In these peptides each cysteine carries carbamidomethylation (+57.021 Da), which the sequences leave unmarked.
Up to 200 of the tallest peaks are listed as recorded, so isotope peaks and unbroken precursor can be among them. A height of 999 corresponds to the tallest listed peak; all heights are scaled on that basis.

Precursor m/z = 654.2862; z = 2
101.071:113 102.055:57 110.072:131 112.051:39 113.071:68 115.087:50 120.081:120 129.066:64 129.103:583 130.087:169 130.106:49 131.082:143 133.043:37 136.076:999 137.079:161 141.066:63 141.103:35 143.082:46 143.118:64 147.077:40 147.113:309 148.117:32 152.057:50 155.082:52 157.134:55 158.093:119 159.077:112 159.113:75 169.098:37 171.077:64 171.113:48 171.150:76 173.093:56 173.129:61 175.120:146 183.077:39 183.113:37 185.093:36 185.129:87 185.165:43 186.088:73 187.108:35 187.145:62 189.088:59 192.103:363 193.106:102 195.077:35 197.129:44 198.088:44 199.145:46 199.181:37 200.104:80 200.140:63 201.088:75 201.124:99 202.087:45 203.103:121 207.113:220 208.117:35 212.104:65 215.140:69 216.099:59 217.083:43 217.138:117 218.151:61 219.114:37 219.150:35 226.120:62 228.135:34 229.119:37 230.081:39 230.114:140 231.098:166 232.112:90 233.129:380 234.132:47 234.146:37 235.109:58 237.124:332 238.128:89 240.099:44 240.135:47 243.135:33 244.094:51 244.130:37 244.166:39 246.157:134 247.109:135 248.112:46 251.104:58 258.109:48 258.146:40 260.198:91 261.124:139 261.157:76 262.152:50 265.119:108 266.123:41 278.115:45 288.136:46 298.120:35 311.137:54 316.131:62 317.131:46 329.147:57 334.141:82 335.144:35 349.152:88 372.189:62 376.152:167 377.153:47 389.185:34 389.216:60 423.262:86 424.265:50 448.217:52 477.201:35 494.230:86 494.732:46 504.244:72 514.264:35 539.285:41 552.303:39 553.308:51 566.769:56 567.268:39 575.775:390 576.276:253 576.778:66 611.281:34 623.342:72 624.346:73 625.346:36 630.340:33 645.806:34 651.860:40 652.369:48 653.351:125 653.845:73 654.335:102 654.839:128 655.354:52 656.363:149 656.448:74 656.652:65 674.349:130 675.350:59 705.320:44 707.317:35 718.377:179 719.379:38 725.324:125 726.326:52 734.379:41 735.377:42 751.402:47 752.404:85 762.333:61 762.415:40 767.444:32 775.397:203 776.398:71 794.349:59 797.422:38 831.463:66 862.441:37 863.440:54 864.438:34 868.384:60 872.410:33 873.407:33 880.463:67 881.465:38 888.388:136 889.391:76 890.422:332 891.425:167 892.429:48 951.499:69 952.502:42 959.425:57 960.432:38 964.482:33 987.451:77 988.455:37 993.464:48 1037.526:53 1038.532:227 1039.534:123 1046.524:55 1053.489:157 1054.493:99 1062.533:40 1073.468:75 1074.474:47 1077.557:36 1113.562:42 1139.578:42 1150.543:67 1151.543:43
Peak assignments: 136.076 imm. Y | 137.079 imm. Y 13C | 158.093 y1-NH3 | 175.120 y1 | 207.113 a2 | 208.117 a2 13C | 235.109 b2 | 246.157 y2 | 349.152 b3 | 448.217 y4 | 611.281 y5 | 707.317 y6-H2O | 725.324 y6 | 726.326 y6 13C | 888.388 y7 | 889.391 y7 13C | 959.425 y8 | 960.432 y8 13C | 1073.468 y9 | 1074.474 y9 13C
Top candidate: AYNAYNYSDAR (95%)
Elemental formula: C57H78N16O20 | Monoisotopic mass: 1306.5578 Da | Precursor mass error: +0.0 ppm | Share of listed intensity explained: 16% | Bonds covered: 8 of 10 | Neutral mass: 1306.558 Da

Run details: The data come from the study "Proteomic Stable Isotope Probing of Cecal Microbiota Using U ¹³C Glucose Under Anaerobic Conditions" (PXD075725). Proteomic stable isotope probing was used to identify active members of mouse cecal microbiota that assimilate carbon from glucose. Cecal microbiota were incubated anaerobically in deoxygenated M9 medium with 100% U-13C glucose, and proteins were analysed by metaproteomics to measure 13C incorporation. Sample conditions: organism: mouse cecal microbiota; treatment: 100% U-13C glucose labelling; medium: deoxygenated M9 medium with 0.3 g/L sodium thioglycolate; setting: anaerobic incubation. The proteins were cleaved with trypsin. Instrument = Orbitrap Fusion Lumos; fragmentation = HCD.